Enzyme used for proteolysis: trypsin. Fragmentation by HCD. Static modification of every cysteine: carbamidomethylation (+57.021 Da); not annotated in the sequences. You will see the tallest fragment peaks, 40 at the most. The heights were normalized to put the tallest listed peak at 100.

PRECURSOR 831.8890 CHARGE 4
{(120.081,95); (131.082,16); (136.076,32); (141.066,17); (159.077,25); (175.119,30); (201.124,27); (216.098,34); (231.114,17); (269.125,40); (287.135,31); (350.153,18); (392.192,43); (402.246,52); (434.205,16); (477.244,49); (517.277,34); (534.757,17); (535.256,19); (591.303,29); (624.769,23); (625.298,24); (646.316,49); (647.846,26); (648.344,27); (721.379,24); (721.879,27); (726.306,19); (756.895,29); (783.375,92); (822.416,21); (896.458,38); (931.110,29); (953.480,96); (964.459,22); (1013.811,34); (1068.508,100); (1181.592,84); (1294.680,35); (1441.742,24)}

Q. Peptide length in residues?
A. The peptide has 29 residues.

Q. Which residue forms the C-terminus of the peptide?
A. Arginine (R)

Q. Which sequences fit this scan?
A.
  ASQFTGYAQHDAQEFMAFLLDGLHEDLNR | high, 99%

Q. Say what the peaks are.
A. 175.119 is y1, 402.246 is y3, 517.277 is y4, 646.316 is y5, 783.375 is y6, 392.192 is y6^2, 896.458 is y7, 953.480 is y8, 477.244 is y8^2, 1068.508 is y9, 534.757 is y9^2, 1181.592 is y10, 591.303 is y10^2, 1294.680 is y11, 647.846 is y11^2, 1441.742 is y12, 721.379 is y12^2, 756.895 is y13^2, 822.416 is y14^2, 964.459 is y25^3, 159.077 is b2, 287.135 is b3, 434.205 is b4, 535.256 is b5, 141.066 is b2-18, 269.125 is b3-18, 131.082 is a2, 216.098 is internal-SQ, 350.153 is internal-FMA, 120.081 is Imm-F, 136.076 is Imm-Y, 648.344 is y11^2 M+1, 721.879 is y12^2 M+1

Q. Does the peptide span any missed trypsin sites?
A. Missed sites: 0.

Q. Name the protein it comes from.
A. Ubiquitin carboxyl-terminal hydrolase 19 (USP19, O94966), residues 578 to 606.